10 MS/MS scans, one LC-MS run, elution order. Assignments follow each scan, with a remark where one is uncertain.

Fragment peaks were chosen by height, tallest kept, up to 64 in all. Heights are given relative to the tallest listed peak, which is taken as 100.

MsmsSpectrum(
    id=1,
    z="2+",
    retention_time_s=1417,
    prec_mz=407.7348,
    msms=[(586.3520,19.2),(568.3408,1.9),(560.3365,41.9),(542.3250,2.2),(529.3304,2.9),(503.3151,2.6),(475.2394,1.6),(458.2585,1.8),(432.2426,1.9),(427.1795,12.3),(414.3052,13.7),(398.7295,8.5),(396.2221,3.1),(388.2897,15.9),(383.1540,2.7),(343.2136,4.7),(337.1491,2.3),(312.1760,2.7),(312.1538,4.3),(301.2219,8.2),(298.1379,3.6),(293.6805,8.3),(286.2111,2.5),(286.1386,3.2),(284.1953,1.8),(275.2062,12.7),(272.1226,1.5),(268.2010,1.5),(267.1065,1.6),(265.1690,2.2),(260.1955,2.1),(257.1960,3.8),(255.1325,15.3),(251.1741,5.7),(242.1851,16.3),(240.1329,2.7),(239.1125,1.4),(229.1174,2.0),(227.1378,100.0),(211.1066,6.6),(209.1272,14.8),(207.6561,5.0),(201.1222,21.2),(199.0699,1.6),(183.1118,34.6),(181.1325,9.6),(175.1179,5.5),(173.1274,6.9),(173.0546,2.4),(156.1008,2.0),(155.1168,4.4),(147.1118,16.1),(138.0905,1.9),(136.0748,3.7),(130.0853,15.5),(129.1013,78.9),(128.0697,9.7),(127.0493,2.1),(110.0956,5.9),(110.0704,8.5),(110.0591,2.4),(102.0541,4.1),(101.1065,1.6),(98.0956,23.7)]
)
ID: unidentified

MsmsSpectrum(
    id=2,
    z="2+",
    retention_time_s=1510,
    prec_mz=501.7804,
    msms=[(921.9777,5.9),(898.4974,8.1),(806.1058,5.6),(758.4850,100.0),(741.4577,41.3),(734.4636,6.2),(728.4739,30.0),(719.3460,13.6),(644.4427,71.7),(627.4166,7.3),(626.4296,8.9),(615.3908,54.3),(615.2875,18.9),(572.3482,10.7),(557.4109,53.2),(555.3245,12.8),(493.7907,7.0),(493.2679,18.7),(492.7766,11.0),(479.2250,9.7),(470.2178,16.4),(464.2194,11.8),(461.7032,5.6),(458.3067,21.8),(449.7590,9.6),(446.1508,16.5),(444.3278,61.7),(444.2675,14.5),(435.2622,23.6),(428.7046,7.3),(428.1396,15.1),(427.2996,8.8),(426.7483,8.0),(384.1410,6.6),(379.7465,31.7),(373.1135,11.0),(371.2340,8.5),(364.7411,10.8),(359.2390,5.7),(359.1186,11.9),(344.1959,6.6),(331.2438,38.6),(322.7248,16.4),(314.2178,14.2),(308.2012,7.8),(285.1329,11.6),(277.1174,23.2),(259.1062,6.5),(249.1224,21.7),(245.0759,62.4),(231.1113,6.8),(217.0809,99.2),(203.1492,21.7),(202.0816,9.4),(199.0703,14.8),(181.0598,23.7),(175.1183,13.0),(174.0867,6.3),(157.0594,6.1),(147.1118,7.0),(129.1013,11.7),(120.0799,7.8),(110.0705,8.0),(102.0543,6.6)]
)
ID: DENSLLK(me2)R
Posterior probability: 0.70
Competing matches: DENSLLKR(me2) (confidence 0.20)
From protein: DNA-directed RNA polymerase subunit beta' (rpoC, A5FIJ4)
Assignments for the first candidate: {"y1": 175.1183, "y2": 331.2438, "y3": 444.3278, "y4": 557.4109, "y5": 644.4427, "y5^2+": 322.7248, "y6": 758.4850, "y6^2+": 379.7465, "y7^2+": 444.2675, "b2": 245.0759, "b3": 359.1186, "b4": 446.1508, "y2-NH3": 314.2178, "y3-NH3": 427.2996, "y5-H2O": 626.4296, "y5-NH3": 627.4166, "y6-NH3": 741.4577, "y6-NH3^2+": 371.2340, "y7-H2O^2+": 435.2622, "b4-H2O": 428.1396, "a2": 217.0809, "parent-H2O^2+": 492.7766, "parent-NH3^2+": 493.2679, "internal-NS-CO": 174.0867, "internal-NS": 202.0816, "Imm-E": 102.0543}

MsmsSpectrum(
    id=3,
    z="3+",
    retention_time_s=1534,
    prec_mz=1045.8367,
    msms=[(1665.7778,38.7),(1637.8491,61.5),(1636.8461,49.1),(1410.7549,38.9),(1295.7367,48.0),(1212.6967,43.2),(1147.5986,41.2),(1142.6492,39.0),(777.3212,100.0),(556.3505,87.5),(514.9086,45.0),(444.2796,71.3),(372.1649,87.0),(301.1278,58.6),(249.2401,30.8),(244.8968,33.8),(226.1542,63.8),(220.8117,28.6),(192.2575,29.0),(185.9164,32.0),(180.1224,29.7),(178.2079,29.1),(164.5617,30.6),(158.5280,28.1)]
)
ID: YHAMHHPFTSPKPEDM(ox)ALLETEPGKVR selected as M+1
Posterior probability: 0.55
Competing matches: none close
Assignments: {"y5": 556.3505, "y11": 1212.6967, "b2": 301.1278, "b3": 372.1649, "b6": 777.3212, "y13-CH4SO": 1410.7549, "y15-CH4SO": 1636.8461, "y15-CH4SO iso1": 1637.8491}

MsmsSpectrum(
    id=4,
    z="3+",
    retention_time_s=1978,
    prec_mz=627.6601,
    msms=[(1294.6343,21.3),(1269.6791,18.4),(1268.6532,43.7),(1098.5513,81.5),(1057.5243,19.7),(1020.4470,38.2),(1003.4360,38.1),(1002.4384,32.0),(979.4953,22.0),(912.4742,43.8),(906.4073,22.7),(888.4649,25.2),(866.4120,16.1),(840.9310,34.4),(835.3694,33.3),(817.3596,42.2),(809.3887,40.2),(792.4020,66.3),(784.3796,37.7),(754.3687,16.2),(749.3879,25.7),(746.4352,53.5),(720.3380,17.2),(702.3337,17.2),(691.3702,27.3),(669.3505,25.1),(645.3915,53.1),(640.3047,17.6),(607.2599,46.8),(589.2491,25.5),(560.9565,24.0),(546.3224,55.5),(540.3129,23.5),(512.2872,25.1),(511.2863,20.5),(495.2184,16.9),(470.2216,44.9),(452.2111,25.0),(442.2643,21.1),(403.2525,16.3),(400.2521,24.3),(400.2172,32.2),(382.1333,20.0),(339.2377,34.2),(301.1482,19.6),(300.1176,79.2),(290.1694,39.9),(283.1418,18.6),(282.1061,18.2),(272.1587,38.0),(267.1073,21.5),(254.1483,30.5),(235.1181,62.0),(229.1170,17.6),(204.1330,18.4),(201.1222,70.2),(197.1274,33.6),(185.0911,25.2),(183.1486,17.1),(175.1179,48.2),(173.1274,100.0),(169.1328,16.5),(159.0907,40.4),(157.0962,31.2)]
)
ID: ISPSDLGIWKDEHIE(me)K
Posterior probability: 0.90
Competing matches: none close
Formula: C85H133N21O27
Mass error: -5.0 ppm
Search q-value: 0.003
From protein: NADH:flavin oxidoreductase/NADH oxidase (Fjoh_1165, A5FKS1)
Residues whose order the peaks leave open: I1-S2, S4-D5, G7-I8, E15-K16
Assignments: {"y2": 290.1694, "y3": 403.2525, "y4": 540.3129, "y5": 669.3505, "y6": 784.3796, "y7": 912.4742, "y8": 1098.5513, "y10": 1268.6532, "y11^2+": 691.3702, "y13^2+": 792.4020, "y14^2+": 840.9310, "y14^3+": 560.9565, "b2": 201.1222, "y2-H2O": 272.1587, "a2": 173.1274, "internal-PSD-H2O": 282.1061, "internal-PSD": 300.1176, "internal-DEH": 382.1333, "internal-PSDLG": 470.2216, "internal-DEHI": 495.2184, "Imm-W": 159.0907}

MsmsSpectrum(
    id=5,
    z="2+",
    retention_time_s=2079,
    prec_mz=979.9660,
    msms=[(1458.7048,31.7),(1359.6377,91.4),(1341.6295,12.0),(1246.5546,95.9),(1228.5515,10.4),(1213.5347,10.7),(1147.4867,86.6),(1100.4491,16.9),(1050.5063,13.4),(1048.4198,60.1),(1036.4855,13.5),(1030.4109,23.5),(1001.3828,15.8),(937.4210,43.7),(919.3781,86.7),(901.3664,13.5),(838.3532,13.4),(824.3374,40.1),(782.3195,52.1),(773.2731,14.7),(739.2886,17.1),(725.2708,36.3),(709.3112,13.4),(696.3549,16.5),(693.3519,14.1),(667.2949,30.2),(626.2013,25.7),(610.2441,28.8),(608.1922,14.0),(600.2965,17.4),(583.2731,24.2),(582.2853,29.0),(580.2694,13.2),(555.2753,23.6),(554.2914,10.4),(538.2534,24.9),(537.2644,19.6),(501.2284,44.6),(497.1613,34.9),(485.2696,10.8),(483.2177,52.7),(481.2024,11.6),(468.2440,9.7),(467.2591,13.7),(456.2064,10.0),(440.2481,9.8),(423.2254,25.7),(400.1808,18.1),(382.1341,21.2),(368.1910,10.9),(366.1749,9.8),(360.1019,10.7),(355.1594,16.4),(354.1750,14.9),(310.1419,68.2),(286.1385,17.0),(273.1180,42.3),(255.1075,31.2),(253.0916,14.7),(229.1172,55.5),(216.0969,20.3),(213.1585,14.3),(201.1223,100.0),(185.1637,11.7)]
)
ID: DLGNTVIVVEHDEDIM(diox)K
Posterior probability: 0.90
Competing matches: none close
Formula: C82H135N21O32S
Mass error: -6.5 ppm
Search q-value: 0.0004
From protein: UvrABC system protein A (Fjoh_2429, A5FH69)
Residues whose order the peaks leave open: D1-L2, M16-K17
Assignments: {"y2": 310.1419, "y3": 423.2254, "y4": 538.2534, "y5": 667.2949, "y6": 782.3195, "y7": 919.3781, "y8": 1048.4198, "y9": 1147.4867, "y10": 1246.5546, "y11": 1359.6377, "y12": 1458.7048, "b2": 229.1172, "b3": 286.1385, "b4": 400.1808, "b5": 501.2284, "b6": 600.2965, "y7-H2O": 901.3664, "y8-H2O": 1030.4109, "y10-H2O": 1228.5515, "y11-H2O": 1341.6295, "b5-H2O": 483.2177, "b6-H2O": 582.2853, "b6-NH3": 583.2731, "b7-NH3": 696.3549, "a2": 201.1223, "internal-VI-CO": 185.1637, "internal-VI": 213.1585, "internal-NT": 216.0969, "internal-HD": 253.0916, "internal-GNT-H2O": 255.1075, "internal-GNT": 273.1180, "internal-DED": 360.1019, "internal-VEH": 366.1749, "internal-EHD": 382.1341, "internal-VEHD": 481.2024, "internal-HDED": 497.1613}

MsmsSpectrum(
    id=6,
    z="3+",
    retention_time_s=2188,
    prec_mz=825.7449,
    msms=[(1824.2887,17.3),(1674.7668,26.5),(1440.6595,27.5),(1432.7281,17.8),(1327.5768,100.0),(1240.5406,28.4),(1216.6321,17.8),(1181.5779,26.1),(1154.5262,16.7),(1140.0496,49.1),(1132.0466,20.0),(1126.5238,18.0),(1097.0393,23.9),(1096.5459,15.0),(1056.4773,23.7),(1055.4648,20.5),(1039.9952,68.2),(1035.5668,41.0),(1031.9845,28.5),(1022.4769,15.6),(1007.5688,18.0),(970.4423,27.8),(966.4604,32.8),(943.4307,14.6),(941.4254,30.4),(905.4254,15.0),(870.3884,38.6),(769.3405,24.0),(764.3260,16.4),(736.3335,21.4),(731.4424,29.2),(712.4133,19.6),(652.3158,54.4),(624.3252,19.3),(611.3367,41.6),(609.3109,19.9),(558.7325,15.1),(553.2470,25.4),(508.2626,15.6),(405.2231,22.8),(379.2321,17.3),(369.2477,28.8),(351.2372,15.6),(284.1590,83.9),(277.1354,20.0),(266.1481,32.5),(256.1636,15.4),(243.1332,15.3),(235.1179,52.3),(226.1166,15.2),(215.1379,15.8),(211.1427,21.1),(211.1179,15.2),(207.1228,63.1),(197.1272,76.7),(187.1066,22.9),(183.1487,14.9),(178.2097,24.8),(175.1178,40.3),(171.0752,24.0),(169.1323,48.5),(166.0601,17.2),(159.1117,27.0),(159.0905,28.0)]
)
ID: (+26)-LGSIFTRPHLSGGANATC(cam)TFWR
Posterior probability: 0.80
Competing matches: none close
Assignments: {"y1": 175.1178, "y3": 508.2626, "y4": 609.3109, "y5": 769.3405, "y6": 870.3884, "y7": 941.4254, "y8": 1055.4648, "y11": 1240.5406, "y12": 1327.5768, "y13": 1440.6595, "y15": 1674.7668, "y17^2+": 966.4604, "y18^2+": 1039.9952, "y19^2+": 1096.5459, "y20^2+": 1140.0496, "b2": 197.1272, "b3": 284.1590, "b9": 1035.5668, "b3-H2O": 266.1481, "b4-H2O": 379.2321, "a2": 169.1323, "a3": 256.1636, "a9": 1007.5688, "internal-PH-CO": 207.1228, "internal-PH": 235.1179, "internal-FTR": 405.2231, "Imm-W": 159.0905, "y8 iso1": 1056.4773, "y19^2+ iso1": 1097.0393}

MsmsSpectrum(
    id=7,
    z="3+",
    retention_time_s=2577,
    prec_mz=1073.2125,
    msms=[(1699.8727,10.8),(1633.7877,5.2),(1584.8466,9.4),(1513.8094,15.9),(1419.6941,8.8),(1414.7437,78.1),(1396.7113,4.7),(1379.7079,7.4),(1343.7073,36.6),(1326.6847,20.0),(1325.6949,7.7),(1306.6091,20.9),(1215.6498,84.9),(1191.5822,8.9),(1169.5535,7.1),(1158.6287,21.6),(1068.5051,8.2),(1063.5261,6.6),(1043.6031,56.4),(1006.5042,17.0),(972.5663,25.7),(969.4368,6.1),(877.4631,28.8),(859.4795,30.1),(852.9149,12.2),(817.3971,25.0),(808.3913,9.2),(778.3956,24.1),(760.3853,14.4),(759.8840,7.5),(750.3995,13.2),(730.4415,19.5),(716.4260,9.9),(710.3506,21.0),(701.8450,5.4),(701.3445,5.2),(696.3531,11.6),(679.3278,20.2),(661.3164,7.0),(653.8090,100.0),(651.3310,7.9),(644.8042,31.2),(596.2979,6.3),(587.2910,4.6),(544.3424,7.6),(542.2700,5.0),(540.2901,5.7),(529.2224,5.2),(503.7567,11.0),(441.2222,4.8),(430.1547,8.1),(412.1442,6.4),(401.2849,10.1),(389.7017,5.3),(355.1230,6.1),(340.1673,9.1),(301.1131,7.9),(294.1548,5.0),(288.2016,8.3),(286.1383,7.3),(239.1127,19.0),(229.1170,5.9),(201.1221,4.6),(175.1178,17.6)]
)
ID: HTVFGHVVEGQDIVDAVAQGDALESVE(me)IIR
Posterior probability: 0.85
Competing matches: none close
Formula: C141H225N39O47
Mass error: -8.0 ppm
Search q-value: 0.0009
From protein: Peptidyl-prolyl cis-trans isomerase (Fjoh_2191, A5FHU6)
Residues whose order the peaks leave open: H1-T2, V3-G5, S25-V26
Assignments: {"y1": 175.1178, "y2": 288.2016, "y3": 401.2849, "y4": 544.3424, "y6": 730.4415, "y7": 859.4795, "y8": 972.5663, "y9": 1043.6031, "y10": 1158.6287, "y11": 1215.6498, "y12": 1343.7073, "y13": 1414.7437, "y14": 1513.8094, "y15": 1584.8466, "y16": 1699.8727, "b2": 239.1127, "b5": 542.2700, "b6": 679.3278, "b6^2+": 340.1673, "b7": 778.3956, "b7^2+": 389.7017, "b8": 877.4631, "b9": 1006.5042, "b9^2+": 503.7567, "b10": 1063.5261, "b11": 1191.5822, "b11^2+": 596.2979, "b12": 1306.6091, "b12^2+": 653.8090, "b13": 1419.6941, "b13^2+": 710.3506, "b14^2+": 759.8840, "b15": 1633.7877, "b15^2+": 817.3971, "b16^2+": 852.9149, "y12-H2O": 1325.6949, "y12-NH3": 1326.6847, "b6-H2O": 661.3164, "b7-H2O": 760.3853, "b11-H2O^2+": 587.2910, "b12-H2O^2+": 644.8042, "b13-H2O^2+": 701.3445, "b15-H2O^2+": 808.3913, "a6": 651.3310, "a7": 750.3995, "internal-TV": 201.1221, "internal-VE": 229.1170, "internal-VEG": 286.1383, "internal-GHV": 294.1548, "internal-GQD": 301.1131, "internal-EGQD": 430.1547, "internal-VFGH": 441.2222, "b13-H2O^2+ iso1": 701.8450}

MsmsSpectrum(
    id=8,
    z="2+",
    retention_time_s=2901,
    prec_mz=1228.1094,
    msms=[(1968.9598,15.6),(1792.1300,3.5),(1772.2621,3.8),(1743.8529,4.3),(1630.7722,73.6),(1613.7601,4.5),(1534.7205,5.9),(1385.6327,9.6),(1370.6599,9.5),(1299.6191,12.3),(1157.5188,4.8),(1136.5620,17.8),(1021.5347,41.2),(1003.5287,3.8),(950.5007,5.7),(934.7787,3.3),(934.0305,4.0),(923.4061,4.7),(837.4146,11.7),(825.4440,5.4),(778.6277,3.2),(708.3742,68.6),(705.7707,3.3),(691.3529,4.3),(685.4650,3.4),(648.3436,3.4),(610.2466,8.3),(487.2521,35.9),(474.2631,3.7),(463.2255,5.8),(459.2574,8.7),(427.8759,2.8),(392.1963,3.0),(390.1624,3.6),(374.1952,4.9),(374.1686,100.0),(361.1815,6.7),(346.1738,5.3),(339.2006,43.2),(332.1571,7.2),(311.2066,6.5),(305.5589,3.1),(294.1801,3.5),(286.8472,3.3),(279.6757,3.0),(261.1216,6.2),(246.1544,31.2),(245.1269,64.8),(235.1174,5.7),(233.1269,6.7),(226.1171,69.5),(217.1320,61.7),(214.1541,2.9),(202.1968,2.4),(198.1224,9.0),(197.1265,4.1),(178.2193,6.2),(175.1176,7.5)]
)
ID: (+26)-AFELPQLPYAYDALEPHIDAR
Posterior probability: 0.85
Competing matches: none close
Mass error: -7.2 ppm
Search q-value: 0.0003
From protein: Superoxide dismutase (Fjoh_1129, A5FKV6)
Residues whose order the peaks leave open: A1-F2, P5-Q6, P8-Y9, P16-H17
Assignments: {"y1": 175.1176, "y2": 246.1544, "y3": 361.1815, "y4": 474.2631, "y6": 708.3742, "y7": 837.4146, "y8": 950.5007, "y9": 1021.5347, "y10": 1136.5620, "y11": 1299.6191, "y12": 1370.6599, "y14": 1630.7722, "y15": 1743.8529, "y17": 1968.9598, "b2": 245.1269, "b3": 374.1686, "b4": 487.2521, "b7": 825.4440, "y6-NH3": 691.3529, "y9-H2O": 1003.5287, "y14-NH3": 1613.7601, "a2": 217.1320, "a3": 346.1738, "a4": 459.2574, "internal-PQ-CO": 198.1224, "internal-PQ": 226.1171, "internal-PY-CO": 233.1269, "internal-PH": 235.1174, "internal-PY": 261.1216, "internal-PYA": 332.1571, "internal-LPQ": 339.2006, "internal-PHID": 463.2255, "internal-PYAYD": 610.2466}

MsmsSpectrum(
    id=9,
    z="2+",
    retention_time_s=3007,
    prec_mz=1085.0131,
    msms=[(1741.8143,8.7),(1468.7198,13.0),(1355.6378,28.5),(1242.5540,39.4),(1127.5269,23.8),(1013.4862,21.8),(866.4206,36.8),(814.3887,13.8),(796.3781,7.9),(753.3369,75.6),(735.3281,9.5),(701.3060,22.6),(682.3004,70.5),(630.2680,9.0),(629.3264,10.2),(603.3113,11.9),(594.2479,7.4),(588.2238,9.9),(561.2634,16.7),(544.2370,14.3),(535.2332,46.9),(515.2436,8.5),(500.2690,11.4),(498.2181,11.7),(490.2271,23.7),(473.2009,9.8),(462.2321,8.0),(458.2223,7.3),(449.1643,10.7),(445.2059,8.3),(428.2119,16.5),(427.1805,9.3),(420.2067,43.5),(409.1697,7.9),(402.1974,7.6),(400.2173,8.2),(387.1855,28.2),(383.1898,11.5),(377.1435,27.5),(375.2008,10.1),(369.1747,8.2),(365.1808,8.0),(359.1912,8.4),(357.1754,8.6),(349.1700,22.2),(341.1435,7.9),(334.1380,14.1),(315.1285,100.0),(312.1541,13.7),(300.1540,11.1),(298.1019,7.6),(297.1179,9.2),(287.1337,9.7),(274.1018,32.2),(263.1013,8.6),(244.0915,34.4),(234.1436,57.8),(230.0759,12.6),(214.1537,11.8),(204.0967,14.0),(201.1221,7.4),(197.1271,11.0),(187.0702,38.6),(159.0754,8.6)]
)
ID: ADQISDALIDNFLAFDADSK
Posterior probability: 0.99
Competing matches: none close
Formula: C95H145N23O35
Mass error: -7.2 ppm
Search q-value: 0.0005
From protein: S-adenosylmethionine synthase (metK, A5FJU1)
Residues whose order the peaks leave open: A1-D2, S19-K20
Assignments: {"y2": 234.1436, "y3": 349.1700, "y4": 420.2067, "y5": 535.2332, "y6": 682.3004, "y7": 753.3369, "y8": 866.4206, "y9": 1013.4862, "y10": 1127.5269, "y11": 1242.5540, "y12": 1355.6378, "y13": 1468.7198, "y16": 1741.8143, "b2": 187.0702, "b3": 315.1285, "b4": 428.2119, "b5": 515.2436, "b6": 630.2680, "b7": 701.3060, "b8": 814.3887, "y4-H2O": 402.1974, "y7-H2O": 735.3281, "b3-H2O": 297.1179, "b3-NH3": 298.1019, "b5-NH3": 498.2181, "b8-H2O": 796.3781, "a2": 159.0754, "a3": 287.1337, "a4": 400.2173, "internal-IS": 201.1221, "internal-DN": 230.0759, "internal-DQ": 244.0915, "internal-FD": 263.1013, "internal-SDA": 274.1018, "internal-DAL": 300.1540, "internal-AFD": 334.1380, "internal-DQI": 357.1754, "internal-NFL": 375.2008, "internal-DNF": 377.1435, "internal-ISDA": 387.1855, "internal-FDAD": 449.1643, "internal-IDNF": 490.2271}

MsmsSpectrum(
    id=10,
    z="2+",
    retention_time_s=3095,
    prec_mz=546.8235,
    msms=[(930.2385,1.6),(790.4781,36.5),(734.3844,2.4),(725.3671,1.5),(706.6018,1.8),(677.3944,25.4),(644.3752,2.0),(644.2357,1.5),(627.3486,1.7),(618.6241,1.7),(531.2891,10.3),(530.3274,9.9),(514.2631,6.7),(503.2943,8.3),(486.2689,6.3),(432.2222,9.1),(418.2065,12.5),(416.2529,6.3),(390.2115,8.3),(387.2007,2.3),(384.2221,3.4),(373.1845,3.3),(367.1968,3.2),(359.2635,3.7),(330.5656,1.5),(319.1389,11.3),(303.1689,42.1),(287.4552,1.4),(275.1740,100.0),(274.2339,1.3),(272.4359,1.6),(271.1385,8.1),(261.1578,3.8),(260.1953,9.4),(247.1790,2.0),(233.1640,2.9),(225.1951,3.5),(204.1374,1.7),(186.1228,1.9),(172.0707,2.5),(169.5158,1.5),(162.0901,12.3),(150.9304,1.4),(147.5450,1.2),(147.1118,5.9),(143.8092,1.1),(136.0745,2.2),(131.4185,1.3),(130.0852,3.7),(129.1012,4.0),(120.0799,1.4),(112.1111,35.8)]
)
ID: (+26)-YLIFGNVLK
Posterior probability: 0.85
Competing matches: none close
Mass error: -5.0 ppm
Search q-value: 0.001
From protein: argininosuccinate synthase (Fjoh_3435, A5FEC7)
Residues whose order the peaks leave open: Y1-L2, G5-N6
Assignments: {"y1": 147.1118, "y2": 260.1953, "y3": 359.2635, "y5": 530.3274, "y6": 677.3944, "y7": 790.4781, "b2": 303.1689, "b3": 416.2529, "b6": 734.3844, "y1-H2O": 129.1012, "y1-NH3": 130.0852, "a1": 162.0901, "a2": 275.1740, "internal-GN": 172.0707, "internal-IF-CO": 233.1640, "internal-IF": 261.1578, "internal-GNV": 271.1385, "internal-FGN": 319.1389, "internal-GNVL": 384.2221, "internal-FGNV": 418.2065, "internal-IFGN": 432.2222, "Imm-F": 120.0799, "Imm-Y": 136.0745}

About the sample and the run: Sample from Flavobacterium johnsoniae UW101. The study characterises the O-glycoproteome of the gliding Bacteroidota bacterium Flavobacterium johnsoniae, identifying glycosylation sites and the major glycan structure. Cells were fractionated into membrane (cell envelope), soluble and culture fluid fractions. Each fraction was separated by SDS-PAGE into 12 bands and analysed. Recorded for this sample: strain: UW101; material: soluble fraction; extract: SDS-PAGE gel bands, trypsin digest. Proteins were proteolysed with trypsin. Measurements were performed with Orbitrap Fusion Lumos as the instrument.